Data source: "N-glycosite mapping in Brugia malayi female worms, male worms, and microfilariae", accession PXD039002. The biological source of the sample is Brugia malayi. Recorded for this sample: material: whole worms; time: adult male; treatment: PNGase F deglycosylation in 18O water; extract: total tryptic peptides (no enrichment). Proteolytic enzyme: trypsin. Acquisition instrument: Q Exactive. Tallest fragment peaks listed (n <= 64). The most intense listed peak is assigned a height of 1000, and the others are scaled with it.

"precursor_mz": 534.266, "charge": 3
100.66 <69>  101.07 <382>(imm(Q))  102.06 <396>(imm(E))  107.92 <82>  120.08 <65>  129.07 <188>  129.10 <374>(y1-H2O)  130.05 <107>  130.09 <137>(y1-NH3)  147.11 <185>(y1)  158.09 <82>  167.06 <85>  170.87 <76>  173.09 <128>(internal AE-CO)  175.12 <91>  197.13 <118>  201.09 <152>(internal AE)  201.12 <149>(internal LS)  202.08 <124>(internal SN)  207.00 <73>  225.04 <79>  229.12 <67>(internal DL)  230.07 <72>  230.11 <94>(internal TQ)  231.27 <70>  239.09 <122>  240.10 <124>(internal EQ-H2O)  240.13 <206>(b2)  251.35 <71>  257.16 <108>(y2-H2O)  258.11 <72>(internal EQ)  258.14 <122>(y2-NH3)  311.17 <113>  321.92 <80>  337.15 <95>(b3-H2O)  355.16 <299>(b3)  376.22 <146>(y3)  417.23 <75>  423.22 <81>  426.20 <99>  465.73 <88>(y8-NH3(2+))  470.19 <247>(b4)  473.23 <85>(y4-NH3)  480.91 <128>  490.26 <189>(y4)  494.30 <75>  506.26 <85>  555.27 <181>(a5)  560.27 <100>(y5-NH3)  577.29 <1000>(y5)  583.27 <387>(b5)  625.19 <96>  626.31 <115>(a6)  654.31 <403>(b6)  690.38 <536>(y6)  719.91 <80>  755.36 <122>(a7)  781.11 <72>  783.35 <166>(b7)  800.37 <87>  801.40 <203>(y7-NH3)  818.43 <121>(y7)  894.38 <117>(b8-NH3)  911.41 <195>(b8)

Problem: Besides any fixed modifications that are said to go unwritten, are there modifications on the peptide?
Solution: Yes, the peptide bears cyclisation to pyroglutamate on the N-terminus.

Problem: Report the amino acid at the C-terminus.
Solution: Lysine (K)

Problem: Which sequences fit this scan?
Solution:
1. [Gln->pyro-Glu]-QKDDLAEQLSNTQK [0.99]

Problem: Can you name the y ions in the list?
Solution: y1, y3, y4, y5, y6 and y7.

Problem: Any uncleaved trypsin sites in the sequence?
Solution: Yes; the enzyme missed 1, after K2.

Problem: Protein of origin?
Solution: BMA-MYO-3 (Bma-myo-3, A0A1P6BIP7), residues 1677 to 1690.